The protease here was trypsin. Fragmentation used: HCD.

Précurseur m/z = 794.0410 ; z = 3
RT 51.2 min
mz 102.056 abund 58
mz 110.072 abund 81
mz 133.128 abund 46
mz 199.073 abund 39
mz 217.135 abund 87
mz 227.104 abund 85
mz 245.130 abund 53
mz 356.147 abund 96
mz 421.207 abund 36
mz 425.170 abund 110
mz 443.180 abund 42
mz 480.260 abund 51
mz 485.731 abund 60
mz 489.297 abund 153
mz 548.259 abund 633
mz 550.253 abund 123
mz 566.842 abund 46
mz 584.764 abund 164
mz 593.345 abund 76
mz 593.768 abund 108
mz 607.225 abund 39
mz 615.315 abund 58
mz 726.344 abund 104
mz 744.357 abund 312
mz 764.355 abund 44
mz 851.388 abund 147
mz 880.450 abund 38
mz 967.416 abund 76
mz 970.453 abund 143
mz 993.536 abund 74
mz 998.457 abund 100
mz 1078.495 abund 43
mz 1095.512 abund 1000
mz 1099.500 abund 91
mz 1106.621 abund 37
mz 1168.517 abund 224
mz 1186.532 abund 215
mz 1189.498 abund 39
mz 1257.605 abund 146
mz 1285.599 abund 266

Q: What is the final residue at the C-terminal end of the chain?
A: K (lysine).

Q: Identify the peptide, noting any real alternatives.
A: EIRSEEPEESVPFSC[+57.0215]DWRK (0.99)

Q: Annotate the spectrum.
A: 102.056 (a1), 217.135 (int PF-CO), 227.104 (int EP), 245.130 (int PF), 356.147 (int EEP), 421.207 (b7²⁺), 443.180 (int SEEP), 485.731 (b8²⁺), 489.297 (y3), 548.259 (y8²⁺), 550.253 (b9²⁺), 584.764 (b10-H2O²⁺), 593.768 (b10²⁺), 607.225 (int PFSC[+57.0215]D), 615.315 (b5), 726.344 (b6-H2O), 744.357 (b6), 764.355 (y5), 851.388 (y6), 970.453 (b8), 998.457 (y7), 1078.495 (y8-NH3), 1095.512 (y8), 1099.500 (b9), 1168.517 (b10-H2O), 1186.532 (b10), 1257.605 (a11), 1285.599 (b11)

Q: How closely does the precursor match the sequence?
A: The theoretical m/z is 794.0340, which gives an error of +8.8 ppm.

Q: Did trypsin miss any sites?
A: 2, located after R3 and R18.